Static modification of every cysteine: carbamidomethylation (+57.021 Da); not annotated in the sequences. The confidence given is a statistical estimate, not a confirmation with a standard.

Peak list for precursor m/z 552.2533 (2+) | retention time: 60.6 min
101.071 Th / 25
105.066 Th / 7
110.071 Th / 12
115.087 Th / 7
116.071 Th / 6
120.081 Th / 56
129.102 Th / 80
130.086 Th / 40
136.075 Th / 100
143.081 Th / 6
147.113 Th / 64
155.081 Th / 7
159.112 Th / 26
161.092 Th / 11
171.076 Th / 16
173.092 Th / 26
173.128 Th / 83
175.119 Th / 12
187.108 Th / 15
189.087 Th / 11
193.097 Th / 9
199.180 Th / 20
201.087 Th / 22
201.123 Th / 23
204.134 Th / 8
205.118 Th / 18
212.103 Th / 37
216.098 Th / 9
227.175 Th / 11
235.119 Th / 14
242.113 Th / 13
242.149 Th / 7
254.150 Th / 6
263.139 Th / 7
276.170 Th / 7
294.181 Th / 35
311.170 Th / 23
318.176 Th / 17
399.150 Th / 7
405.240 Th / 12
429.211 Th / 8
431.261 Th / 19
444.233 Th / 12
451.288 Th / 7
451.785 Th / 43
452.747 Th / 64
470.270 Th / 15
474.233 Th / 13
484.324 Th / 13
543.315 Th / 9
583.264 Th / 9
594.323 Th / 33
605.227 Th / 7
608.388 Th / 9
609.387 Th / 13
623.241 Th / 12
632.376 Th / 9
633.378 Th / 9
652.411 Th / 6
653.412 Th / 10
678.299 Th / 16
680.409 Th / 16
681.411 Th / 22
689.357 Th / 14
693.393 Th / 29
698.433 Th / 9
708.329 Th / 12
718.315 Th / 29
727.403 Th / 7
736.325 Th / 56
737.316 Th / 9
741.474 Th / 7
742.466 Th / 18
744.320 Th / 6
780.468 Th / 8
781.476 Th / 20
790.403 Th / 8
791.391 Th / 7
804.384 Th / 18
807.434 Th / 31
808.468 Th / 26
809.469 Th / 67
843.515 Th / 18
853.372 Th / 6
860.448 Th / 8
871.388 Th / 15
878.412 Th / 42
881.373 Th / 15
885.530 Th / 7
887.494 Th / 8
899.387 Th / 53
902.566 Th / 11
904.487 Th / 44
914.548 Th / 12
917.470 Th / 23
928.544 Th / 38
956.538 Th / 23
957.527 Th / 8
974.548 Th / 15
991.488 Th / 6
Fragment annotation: 205.12 y_2, 235.12 b_2, 623.24 b_6, 736.33 b_7, 899.39 b_8, 187.11 y_2-H2O, 605.23 b_6-H2O, 718.32 b_7-H2O, 881.37 b_8-H2O, 708.33 a_7, 871.39 a_8, 110.07 imm(H), 136.08 imm(Y)
Top candidate: HPDADSLYVS
Posterior probability: 60%
Precursor neutral mass: 1102.492 Da

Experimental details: Enzyme used for proteolysis: trypsin. These are HCD spectra.